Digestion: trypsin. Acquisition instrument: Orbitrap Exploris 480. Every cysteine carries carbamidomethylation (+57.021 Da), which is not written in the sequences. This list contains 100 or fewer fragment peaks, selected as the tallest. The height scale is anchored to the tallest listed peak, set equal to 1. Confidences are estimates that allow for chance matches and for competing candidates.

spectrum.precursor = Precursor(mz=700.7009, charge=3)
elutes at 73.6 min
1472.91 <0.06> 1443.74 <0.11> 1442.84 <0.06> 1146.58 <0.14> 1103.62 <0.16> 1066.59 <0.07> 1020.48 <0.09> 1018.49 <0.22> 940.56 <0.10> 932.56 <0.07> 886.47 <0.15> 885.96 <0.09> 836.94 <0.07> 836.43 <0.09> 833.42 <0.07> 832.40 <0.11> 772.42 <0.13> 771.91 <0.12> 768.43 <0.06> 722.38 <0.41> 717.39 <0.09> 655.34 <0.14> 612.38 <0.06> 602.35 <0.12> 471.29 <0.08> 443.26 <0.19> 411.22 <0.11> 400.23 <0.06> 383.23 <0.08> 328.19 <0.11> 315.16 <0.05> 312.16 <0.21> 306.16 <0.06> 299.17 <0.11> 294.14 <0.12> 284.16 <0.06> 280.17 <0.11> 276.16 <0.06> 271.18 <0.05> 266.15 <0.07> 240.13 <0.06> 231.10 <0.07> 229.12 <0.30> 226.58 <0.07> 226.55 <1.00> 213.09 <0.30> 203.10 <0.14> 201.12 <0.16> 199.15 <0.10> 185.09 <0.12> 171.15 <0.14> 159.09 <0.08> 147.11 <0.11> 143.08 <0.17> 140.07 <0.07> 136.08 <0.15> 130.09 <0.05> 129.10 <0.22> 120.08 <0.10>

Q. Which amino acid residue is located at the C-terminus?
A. The residue is lysine (K).

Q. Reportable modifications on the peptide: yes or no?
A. Negative.

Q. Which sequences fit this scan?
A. ETVVEVPTVKWDDVGGLEK (confidence 99%)

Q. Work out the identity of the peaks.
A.
147.11 → y1 +K
276.16 → y2 +E
602.35 → y6
717.39 → y7 +D
832.40 → y8 +D
1018.49 → y9 +W
1146.58 → y10 +K
1443.74 → y13 +PTV
722.38 → y13++
771.91 → y14++ +V
836.43 → y15++ +E
885.96 → y16++ +V
231.10 → b2 +ET
129.10 → y1-H2O
130.09 → y1-NH3
213.09 → b2-H2O
312.16 → b3-H2O
411.22 → b4-H2O
203.10 → a2
328.19 → internal-VVE
159.09 → imm W
886.47 → y16++ M+1
Likely interfering peptide: NALYSGLALVPGAR/2 at m/z 701.40, with b3 299.17, y4 400.23, y10 940.56, y11 1103.62